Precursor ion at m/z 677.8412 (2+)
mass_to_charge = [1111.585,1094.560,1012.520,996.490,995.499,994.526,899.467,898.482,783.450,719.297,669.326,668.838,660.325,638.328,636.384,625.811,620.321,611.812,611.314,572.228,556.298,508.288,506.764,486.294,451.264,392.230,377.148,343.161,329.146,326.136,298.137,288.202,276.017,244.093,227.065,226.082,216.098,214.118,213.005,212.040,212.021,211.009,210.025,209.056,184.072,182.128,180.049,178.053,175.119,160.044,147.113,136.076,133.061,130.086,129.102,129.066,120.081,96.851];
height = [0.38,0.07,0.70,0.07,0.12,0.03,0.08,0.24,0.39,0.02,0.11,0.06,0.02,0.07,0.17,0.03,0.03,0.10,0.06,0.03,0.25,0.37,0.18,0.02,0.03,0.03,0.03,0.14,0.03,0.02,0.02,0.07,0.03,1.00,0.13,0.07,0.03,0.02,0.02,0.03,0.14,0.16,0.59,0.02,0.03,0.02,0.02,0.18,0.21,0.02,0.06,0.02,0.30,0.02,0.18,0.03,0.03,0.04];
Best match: DQVNDFKGYIR, high
Molecular formula: C60H91N17O19; Intensity explained: 69%; Cleavages seen: 10 of 10; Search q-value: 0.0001; Residues whose order the peaks leave open: none
Marked peaks: 120.081 -> immonium F | 136.076 -> immonium Y | 175.119 -> y(1) | 214.118 -> internal VN | 216.098 -> a(2) | 226.082 -> b(2)-18 | 227.065 -> b(2)-17 | 244.093 -> b(2) | 288.202 -> y(2) | 326.136 -> b(3)-17 | 329.146 -> internal VND | 343.161 -> b(3) | 377.148 -> internal NDF | 392.230 -> y(6)^2+ | 451.264 -> y(3) | 506.764 -> y(8)^2+ | 508.288 -> y(4) | 556.298 -> y(9)^2+ | 572.228 -> b(5) | 611.812 -> y(10)-17^2+ | 620.321 -> y(10)^2+ | 636.384 -> y(5) | 668.838 -> precursor-18^2+ | 669.326 -> precursor-17^2+ | 719.297 -> b(6) | 783.450 -> y(6) | 898.482 -> y(7) | 995.499 -> y(8)-17 | 1012.520 -> y(8) | 1094.560 -> y(9)-17 | 1111.585 -> y(9)

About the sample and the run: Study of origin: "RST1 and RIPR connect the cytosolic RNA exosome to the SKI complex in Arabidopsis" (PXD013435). The sample analysed here came from Arabidopsis thaliana. The sample: strain: Col-0; material: flower buds. The peptides result from digestion with trypsin. Instrument used: Q Exactive.